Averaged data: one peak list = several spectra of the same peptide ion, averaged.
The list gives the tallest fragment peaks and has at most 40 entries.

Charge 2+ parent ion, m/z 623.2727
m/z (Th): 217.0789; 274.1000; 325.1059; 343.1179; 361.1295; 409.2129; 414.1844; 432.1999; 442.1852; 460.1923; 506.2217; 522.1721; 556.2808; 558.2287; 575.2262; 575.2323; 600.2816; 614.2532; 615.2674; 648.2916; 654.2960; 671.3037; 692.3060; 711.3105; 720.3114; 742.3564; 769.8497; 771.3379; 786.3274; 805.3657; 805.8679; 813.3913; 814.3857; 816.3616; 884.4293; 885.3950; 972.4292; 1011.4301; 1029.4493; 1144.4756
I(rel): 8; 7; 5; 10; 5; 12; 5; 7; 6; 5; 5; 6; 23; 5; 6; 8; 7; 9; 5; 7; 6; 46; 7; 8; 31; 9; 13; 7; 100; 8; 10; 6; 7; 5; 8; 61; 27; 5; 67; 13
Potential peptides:
1. TDGSVDDFSFR (prob. 0.99)
Modified residues: none | Chemical formula: C53H76N14O21 | Stretches of unproven order: S9-R11
Peak identities: 786.3274 is y(6) | 1029.4493 is y(9) | 885.3950 is y(7) | 671.3037 is y(5) | 972.4292 is y(8) | 556.2808 is y(4) | 1144.4756 is y(10) | 409.2129 is y(3) | 343.1179 is b(4)-H2O | 614.2532 is prec-H2O^2+ | 217.0789 is b(2) | 274.1000 is b(3) | 432.1999 is a(5) | 442.1852 is b(5)-H2O | 575.2262 is b(6) | 1011.4301 is y(9)-H2O | 361.1295 is b(4) | 506.2217 is y(9)-H2O^2+ | 460.1923 is b(5)

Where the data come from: The specimen is from Zea mays. MS/MS fragmentation: CID.